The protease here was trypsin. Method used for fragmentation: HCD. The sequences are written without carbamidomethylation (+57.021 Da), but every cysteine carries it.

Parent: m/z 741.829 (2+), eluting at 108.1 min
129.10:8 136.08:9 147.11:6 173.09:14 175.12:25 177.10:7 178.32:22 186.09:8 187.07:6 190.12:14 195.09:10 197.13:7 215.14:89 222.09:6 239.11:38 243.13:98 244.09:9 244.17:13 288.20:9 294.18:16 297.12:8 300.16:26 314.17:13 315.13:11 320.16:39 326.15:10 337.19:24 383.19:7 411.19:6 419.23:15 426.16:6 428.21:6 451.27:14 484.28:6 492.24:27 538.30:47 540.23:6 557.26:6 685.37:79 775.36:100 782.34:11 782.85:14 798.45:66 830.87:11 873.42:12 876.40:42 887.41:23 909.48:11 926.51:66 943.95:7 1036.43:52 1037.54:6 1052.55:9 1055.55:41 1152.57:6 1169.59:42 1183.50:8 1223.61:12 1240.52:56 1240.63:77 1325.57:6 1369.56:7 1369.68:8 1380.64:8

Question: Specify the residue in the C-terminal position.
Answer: Arginine (R)

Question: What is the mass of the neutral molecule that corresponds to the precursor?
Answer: (m/z − 1.00728) × 2 = 1481.643 Da.

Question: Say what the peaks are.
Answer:
- y1, 175.12
- a2, 215.14
- b2, 243.13
- b3, 300.16
- y3, 492.24
- y6, 775.36
- y8, 1036.43
- y9, 1183.50
- y10, 1240.52
- y11, 1369.56

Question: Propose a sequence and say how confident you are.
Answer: IEGFCTPADWMR
Est. probability: 99%

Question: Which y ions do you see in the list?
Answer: y1, y3, y6, y8, y9, y10 and y11.

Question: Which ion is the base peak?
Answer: The signal at m/z 775.36 is annotated y6: the last 6 residues (PADWMR), charge 1+.

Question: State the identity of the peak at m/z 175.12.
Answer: Peak at m/z 175.12, assigned y1: the last residue (R), charge 1+.

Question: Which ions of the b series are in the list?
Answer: b2 and b3.